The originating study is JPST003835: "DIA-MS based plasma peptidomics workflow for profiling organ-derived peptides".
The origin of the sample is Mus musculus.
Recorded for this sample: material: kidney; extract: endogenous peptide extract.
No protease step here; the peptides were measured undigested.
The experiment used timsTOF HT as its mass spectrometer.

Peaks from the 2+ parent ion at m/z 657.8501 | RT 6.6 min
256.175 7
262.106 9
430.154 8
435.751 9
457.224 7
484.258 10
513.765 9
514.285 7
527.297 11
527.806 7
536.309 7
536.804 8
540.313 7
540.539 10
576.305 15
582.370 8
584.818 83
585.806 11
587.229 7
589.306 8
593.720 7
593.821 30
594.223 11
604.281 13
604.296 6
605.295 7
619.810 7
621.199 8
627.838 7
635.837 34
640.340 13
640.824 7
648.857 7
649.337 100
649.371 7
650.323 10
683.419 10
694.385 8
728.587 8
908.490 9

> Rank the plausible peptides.
RVTPKEWRDQ
Confidence: very strong

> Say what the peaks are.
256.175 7 b2
262.106 9 y2
430.154 8 unassigned
435.751 9 unassigned
457.224 7 unassigned
484.258 10 unassigned
513.765 9 unassigned
514.285 7 unassigned
527.297 11 b8^2
527.806 7 unassigned
536.309 7 unassigned
536.804 8 unassigned
540.313 7 unassigned
540.539 10 unassigned
576.305 15 b9-NH3^2
582.370 8 b5
584.818 83 b9^2
585.806 11 unassigned
587.229 7 unassigned
589.306 8 unassigned
593.720 7 unassigned
593.821 30 unassigned
594.223 11 unassigned
604.281 13 y4
604.296 6 unassigned
605.295 7 unassigned
619.810 7 unassigned
621.199 8 unassigned
627.838 7 unassigned
635.837 34 unassigned
640.340 13 unassigned
640.824 7 unassigned
648.857 7 unassigned
649.337 100 precursor-NH3^2
649.371 7 unassigned
650.323 10 unassigned
683.419 10 unassigned
694.385 8 b6-NH3
728.587 8 unassigned
908.490 9 unassigned

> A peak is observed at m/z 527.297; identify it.
The annotation at m/z 527.297 is b8^2, which stands for the first 8 residues (RVTPKEWR), charge 2+.